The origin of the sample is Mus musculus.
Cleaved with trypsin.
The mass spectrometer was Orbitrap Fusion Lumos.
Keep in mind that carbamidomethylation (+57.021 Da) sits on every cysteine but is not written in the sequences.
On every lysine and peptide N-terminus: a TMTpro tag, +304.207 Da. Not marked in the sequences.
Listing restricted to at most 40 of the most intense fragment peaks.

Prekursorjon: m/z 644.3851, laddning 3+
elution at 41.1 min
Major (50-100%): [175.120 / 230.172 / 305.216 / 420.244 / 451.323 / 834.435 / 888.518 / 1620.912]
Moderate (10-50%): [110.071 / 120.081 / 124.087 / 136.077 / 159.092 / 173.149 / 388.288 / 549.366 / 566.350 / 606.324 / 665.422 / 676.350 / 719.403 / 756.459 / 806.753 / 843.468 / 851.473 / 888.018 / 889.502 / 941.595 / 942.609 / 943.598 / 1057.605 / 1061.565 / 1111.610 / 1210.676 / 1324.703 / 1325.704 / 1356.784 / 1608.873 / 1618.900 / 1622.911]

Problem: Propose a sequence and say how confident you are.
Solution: DWLDKVDK
Conf.: probable
Alternative assignments: n/a

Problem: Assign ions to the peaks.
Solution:
159.092 → immonium W
305.216 → intact tag
420.244 → b1
451.323 → y1
549.366 → y4(2+)
566.350 → y2
606.324 → b2
665.422 → y3
719.403 → b3
756.459 → y7(2+)
834.435 → b4